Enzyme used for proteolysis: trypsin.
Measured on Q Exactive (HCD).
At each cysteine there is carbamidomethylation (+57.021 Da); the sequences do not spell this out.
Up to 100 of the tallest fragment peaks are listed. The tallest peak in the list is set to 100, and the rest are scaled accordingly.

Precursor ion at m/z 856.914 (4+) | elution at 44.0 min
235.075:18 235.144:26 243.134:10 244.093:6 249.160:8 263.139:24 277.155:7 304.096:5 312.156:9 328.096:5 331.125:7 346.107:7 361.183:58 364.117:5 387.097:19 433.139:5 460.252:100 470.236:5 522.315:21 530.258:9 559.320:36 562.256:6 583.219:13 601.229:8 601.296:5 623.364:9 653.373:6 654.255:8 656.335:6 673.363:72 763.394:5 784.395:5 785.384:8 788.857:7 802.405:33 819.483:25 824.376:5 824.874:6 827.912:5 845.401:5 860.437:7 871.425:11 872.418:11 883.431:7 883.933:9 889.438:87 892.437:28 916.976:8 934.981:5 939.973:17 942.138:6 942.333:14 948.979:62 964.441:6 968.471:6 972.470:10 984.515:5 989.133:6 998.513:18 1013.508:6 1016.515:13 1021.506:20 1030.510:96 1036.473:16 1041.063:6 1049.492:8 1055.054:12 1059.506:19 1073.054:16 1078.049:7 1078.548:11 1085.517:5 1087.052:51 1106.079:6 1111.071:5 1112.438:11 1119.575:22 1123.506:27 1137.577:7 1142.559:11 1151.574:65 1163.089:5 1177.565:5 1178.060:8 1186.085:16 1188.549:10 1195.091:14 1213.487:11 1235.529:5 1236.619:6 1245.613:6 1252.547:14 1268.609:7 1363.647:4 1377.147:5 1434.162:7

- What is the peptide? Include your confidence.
  * EVVM(ox)GIRPENIRDEEIYLESM(ox)SENVVEGR | 0.99

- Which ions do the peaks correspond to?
  235.075 is internal-SM(ox), 243.134 is internal-EI, 244.093 is internal-EN, 249.160 is internal-IY-CO, 277.155 is internal-IY, 331.125 is internal-SEN, 346.107 is internal-ESM(ox)-H2O, 361.183 is y3+, 364.117 is internal-ESM(ox), 460.252 is y4+, 530.258 is y10-CH4SO++, 559.320 is y5+, 562.256 is y10++, 656.335 is y6-NH3+, 673.363 is y6+, 763.394 is b13++, 784.395 is b7-NH3+, 785.384 is y7-NH3+, 802.405 is y7+, 827.912 is b14++, 871.425 is y8-H2O+, 872.418 is y8-NH3+, 883.431 is b15-H2O++, 883.933 is b15-H2O++ 13C, 889.438 is y8+, 892.437 is b15++, 939.973 is b16-H2O++, 948.979 is b16++, 972.470 is y9-CH4SO+, 989.133 is b25+++, 1021.506 is b17-H2O++, 1030.510 is b17++, 1036.473 is y9+, 1059.506 is y10-CH4SO+, 1078.049 is b18-H2O++, 1078.548 is b18-NH3++, 1087.052 is b18++, 1123.506 is y10+, 1151.574 is b19++, 1186.085 is b20-H2O++, 1188.549 is y11-CH4SO+, 1195.091 is b20++, 1235.529 is y11-NH3+, 1252.547 is y11+, 1268.609 is b21++

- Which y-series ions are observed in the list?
  y3, y4, y5, y6, y7, y8, y9, y10 and y11.